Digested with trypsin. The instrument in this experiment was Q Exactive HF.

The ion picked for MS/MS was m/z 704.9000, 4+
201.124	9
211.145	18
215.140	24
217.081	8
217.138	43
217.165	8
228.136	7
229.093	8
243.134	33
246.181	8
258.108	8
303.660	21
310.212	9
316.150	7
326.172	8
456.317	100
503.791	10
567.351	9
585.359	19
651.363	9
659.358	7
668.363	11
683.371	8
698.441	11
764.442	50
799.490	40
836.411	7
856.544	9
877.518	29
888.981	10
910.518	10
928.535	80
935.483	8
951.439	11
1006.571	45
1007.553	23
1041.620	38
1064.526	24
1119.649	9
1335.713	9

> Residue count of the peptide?
It has 25 residues.

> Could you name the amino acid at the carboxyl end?
Lysine, symbol K.

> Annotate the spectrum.
246.18 is y2, 456.32 is y4, 585.36 is y5, 698.44 is y6, 799.49 is y7, 928.54 is y8, 1041.62 is y9, 651.36 is b6, 764.44 is b7, 877.52 is b8, 1006.57 is b9, 503.79 is b9++, 1119.65 is b10, 1335.71 is b12, 668.36 is b12++, 567.35 is y5-H2O, 910.52 is y8-H2O, 659.36 is b12-H2O++, 201.12 is int. LS, 211.15 is int. PL, 215.14 is int. IT, 217.08 is int. TD, 229.09 is int. NN, 243.13 is int. IE, 310.21 is int. PLV, 316.15 is int. TDV

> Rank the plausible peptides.
  KHANLSIIEITDVNNLIETLEPLVK (confidence 0.99)